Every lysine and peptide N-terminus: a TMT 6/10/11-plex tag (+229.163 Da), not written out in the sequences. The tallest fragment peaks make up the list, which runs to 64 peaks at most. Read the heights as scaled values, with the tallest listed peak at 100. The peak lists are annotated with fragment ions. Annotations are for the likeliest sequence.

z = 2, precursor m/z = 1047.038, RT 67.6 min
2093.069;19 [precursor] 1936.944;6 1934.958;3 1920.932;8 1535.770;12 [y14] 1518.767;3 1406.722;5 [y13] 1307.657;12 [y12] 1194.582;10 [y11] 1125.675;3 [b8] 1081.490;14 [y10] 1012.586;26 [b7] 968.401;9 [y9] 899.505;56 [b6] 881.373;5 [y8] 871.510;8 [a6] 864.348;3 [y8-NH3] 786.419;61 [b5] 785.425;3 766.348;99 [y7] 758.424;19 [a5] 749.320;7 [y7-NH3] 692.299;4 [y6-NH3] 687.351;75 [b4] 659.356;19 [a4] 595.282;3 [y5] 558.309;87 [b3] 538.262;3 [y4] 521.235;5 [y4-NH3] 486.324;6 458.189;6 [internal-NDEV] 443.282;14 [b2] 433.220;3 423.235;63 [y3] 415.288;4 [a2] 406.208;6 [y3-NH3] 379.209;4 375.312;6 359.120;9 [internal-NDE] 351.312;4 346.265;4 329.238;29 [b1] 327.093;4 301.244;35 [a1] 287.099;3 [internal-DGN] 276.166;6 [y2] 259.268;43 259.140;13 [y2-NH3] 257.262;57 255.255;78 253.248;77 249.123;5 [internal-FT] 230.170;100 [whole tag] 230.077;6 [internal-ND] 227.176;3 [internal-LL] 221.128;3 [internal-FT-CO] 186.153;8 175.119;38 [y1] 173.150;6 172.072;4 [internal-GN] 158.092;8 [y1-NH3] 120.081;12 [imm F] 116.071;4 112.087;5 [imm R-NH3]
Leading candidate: VNDEVLLLSDGNGDFTR (prob. 99%)
Modifications: only the fixed ones
Molecular formula: C87[13C]4H146N23[15N]O32
Calculated monoisotopic mass: 2092.0640 Da
Explained intensity: 74%
Neutral mass: 2092.061 Da

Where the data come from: The material is from Lathyrus oleraceus subsp. oleraceus. Recorded for this sample: material: seed protein isolate. Peptides were produced with trypsin as the protease. Spectra from Q Exactive.